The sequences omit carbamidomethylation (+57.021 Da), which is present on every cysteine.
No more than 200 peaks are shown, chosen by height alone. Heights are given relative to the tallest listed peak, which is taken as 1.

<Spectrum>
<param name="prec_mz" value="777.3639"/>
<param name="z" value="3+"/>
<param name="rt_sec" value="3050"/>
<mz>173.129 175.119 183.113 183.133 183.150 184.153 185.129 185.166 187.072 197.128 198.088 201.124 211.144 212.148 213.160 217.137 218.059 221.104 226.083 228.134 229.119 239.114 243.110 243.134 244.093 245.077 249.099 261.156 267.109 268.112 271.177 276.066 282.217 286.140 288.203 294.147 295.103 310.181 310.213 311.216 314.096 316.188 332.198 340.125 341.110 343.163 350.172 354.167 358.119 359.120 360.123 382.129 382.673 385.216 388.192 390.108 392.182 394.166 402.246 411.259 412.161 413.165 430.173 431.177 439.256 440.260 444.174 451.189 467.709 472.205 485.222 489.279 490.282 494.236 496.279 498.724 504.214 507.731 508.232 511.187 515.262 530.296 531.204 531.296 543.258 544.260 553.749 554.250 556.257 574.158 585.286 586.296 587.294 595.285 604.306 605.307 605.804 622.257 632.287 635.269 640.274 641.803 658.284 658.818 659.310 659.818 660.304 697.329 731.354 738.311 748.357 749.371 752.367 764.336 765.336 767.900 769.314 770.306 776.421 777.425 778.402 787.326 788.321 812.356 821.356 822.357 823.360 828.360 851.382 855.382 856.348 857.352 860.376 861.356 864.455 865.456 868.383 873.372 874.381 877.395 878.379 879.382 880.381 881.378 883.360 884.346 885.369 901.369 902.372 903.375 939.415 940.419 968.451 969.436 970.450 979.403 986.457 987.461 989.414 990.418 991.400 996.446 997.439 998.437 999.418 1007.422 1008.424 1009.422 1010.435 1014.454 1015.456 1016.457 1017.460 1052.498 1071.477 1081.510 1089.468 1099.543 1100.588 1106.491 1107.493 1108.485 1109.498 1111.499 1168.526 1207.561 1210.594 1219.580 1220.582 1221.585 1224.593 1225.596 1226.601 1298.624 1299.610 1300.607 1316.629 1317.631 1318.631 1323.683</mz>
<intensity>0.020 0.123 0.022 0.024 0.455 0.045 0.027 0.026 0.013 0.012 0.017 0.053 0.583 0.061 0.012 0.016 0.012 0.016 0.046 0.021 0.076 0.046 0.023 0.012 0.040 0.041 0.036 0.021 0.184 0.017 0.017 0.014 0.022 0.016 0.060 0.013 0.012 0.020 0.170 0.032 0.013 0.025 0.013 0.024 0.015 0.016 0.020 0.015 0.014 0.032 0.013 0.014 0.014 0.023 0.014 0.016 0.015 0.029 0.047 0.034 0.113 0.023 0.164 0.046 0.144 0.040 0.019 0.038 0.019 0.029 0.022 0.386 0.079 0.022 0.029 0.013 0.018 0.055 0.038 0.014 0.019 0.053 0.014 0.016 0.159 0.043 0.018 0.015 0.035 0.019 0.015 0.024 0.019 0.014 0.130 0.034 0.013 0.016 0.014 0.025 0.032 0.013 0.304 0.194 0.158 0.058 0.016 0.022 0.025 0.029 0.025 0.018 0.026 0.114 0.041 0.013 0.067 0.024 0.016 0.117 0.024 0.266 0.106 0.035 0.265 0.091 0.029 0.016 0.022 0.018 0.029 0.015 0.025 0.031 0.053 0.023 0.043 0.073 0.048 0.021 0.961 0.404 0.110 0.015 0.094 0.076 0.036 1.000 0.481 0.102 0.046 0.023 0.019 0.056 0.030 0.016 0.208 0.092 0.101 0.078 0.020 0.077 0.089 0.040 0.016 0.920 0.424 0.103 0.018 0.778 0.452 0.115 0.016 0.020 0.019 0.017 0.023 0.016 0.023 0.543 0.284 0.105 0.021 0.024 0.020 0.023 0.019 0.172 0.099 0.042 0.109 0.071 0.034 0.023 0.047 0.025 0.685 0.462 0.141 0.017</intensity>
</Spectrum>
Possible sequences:
1. HEYLDENIPLVEGGCDSNLR 99%
Mods: only the fixed ones; Calculated mass: 2329.0645 Da; Bond coverage: 18 of 19; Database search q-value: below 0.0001
Fragment assignments:
175.119	y1
288.203	y2
402.246	y3
489.279	y4
604.306	y5
764.336	y6
382.673	y6^2+
821.356	y7
878.379	y8
1007.422	y9
504.214	y9^2+
1106.491	y10
553.749	y10^2+
1219.580	y11
1316.629	y12
658.818	y12^2+
267.109	b2
430.173	b3
543.258	b4
658.284	b5
787.326	b6
394.166	b6^2+
901.369	b7
451.189	b7^2+
1014.454	b8
507.731	b8^2+
1111.499	b9
556.257	b9^2+
1224.593	b10
271.177	y2-NH3
385.216	y3-NH3
586.296	y5-H2O
860.376	y8-H2O
861.356	y8-NH3
989.414	y9-H2O
1089.468	y10-NH3
1298.624	y12-H2O
1299.610	y12-NH3
249.099	b2-H2O
412.161	b3-H2O
640.274	b5-H2O
769.314	b6-H2O
883.360	b7-H2O
884.346	b7-NH3
996.446	b8-H2O
498.724	b8-H2O^2+
1207.561	b10-NH3
855.382	b15-NH3^2+
239.114	a2
515.262	a4
873.372	a7
986.457	a8
183.150	int. IP-CO
185.166	int. LV-CO
187.072	int. EG
201.124	int. LD-CO
211.144	int. IP
213.160	int. LV
218.059	int. GC
226.083	int. EN-H2O
228.134	int. NI
229.119	int. LD
244.093	int. EN
245.077	int. DE
276.066	int. CD
286.140	int. VEG
310.213	int. PLV
341.110	int. DEN-H2O
343.163	int. VEGG
359.120	int. DEN
390.108	int. GGCD
392.182	int. YLD
439.256	int. PLVE
472.205	int. LDEN
496.279	int. PLVEG
184.153	int. IP-CO isotope
212.148	int. IP isotope
268.112	b2 isotope
311.216	int. PLV isotope
360.123	int. DEN isotope
413.165	b3-H2O isotope
431.177	b3 isotope
440.260	int. PLVE isotope
490.282	y4 isotope
508.232	b8^2+ isotope
544.260	b4 isotope
554.250	y10^2+ isotope
587.294	y5-H2O isotope
605.307	y5 isotope
765.336	y6 isotope
822.357	y7 isotope
823.360	y7 2nd isotope
874.381	a7 isotope
879.382	y8 isotope
880.381	y8 2nd isotope
881.378	y8 3rd isotope
902.372	b7 isotope
903.375	b7 2nd isotope
987.461	a8 isotope
990.418	y9-H2O isotope
1008.424	y9 isotope
1009.422	y9 2nd isotope
1010.435	y9 3rd isotope
1015.456	b8 isotope
1016.457	b8 2nd isotope
1017.460	b8 3rd isotope
1107.493	y10 isotope
1220.582	y11 isotope
1221.585	y11 2nd isotope
1225.596	b10 isotope
1226.601	b10 2nd isotope
1300.607	y12-NH3 isotope
1317.631	y12 isotope
1318.631	y12 2nd isotope

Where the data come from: Digestion protease: trypsin. How were the ions fragmented? By HCD.